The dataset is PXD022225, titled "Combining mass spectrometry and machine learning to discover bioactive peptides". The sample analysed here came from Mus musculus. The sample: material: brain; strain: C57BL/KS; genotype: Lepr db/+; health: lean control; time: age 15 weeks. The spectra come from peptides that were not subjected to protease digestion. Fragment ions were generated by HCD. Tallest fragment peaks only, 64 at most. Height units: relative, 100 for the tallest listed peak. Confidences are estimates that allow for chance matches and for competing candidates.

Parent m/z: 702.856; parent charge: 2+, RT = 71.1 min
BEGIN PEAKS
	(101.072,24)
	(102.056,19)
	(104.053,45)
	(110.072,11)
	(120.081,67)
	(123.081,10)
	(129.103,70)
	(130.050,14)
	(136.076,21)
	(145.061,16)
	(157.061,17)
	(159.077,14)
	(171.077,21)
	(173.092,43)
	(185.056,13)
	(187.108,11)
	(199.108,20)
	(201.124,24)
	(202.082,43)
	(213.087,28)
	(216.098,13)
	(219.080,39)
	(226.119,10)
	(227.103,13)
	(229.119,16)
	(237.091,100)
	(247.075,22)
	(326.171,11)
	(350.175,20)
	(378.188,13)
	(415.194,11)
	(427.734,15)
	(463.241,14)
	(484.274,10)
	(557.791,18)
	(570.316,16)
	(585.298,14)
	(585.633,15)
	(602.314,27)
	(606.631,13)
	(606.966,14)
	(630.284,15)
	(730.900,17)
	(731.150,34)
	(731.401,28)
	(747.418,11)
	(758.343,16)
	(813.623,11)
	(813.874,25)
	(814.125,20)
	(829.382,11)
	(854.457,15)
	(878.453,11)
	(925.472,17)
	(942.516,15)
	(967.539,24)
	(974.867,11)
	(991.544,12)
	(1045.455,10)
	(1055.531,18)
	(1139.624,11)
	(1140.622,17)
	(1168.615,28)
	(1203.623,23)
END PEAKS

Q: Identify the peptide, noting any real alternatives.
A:
- SNPDLMRQLIM(ox)A: confident

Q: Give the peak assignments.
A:
237.091 → y2 +M(ox)A
350.175 → y3 +I
747.418 → y6 +RQL
878.453 → y7 +M
991.544 → y8 +L
1203.623 → y10 +PD
602.314 → y10²⁺
202.082 → b2 +SN
1055.531 → b9
1168.615 → b10 +I
173.092 → y2-CH4SO
219.080 → y2-H2O
1139.624 → y10-CH4SO
570.316 → y10-CH4SO²⁺
185.056 → b2-NH3
1140.622 → a10
326.171 → internal PDL
101.072 → Q immonium
104.053 → M immonium

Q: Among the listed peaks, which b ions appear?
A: b2, b9 and b10.

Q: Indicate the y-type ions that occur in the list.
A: y2, y3, y6, y7, y8 and y10.

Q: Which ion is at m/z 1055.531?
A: You are looking at b9 at m/z 1055.531, which corresponds to the first 9 residues (SNPDLMRQL), charge 1+.

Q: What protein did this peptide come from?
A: Ubiquilin-1 (Ubqln1, Q8R317), residues 191 to 202 (shared; other genes: 1).